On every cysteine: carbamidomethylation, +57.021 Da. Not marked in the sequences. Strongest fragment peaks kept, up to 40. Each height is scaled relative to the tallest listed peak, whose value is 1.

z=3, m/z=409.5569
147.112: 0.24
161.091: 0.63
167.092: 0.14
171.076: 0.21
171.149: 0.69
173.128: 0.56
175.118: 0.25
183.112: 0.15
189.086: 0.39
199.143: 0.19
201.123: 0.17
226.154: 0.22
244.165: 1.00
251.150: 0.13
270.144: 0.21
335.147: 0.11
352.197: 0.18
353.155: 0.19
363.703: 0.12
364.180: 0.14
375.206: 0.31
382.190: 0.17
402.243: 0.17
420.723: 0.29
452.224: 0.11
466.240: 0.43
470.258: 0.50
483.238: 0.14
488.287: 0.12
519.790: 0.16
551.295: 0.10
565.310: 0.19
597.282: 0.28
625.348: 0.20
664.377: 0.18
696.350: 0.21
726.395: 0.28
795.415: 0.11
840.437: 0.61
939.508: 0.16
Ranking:
1. STVVNTHLMPK (confidence 99%)
PTMs: none
Formula: C53H91N15O16S
Calculated monoisotopic mass: 1225.6489 Da
Error: -0.0 ppm
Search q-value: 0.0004
Measured neutral mass: 1225.649 Da
What each peak is: 147.112: y_1, 161.091: a_2, 171.076: b_2-H2O, 171.149: VV-CO internal, 173.128: TV-CO internal, 183.112: TV-H2O internal, 189.086: b_2, 199.143: VV internal, 201.123: TV internal, 226.154: y_2-H2O, 244.165: y_2, 251.150: HL internal, 270.144: b_3-H2O, 335.147: NTH-H2O internal, 352.197: THL internal, 353.155: NTH internal, 363.703: y_6++, 375.206: y_3, 382.190: HLM internal, 420.723: y_7++, 452.224: VNTH internal, 466.240: NTHL internal, 470.258: y_8++, 483.238: THLM internal, 488.287: y_4, 519.790: y_9++, 625.348: y_5, 726.395: y_6, 840.437: y_7, 939.508: y_8

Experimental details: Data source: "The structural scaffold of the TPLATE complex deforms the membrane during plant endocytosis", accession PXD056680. Organism of origin: Arabidopsis thaliana. The digesting enzyme was trypsin.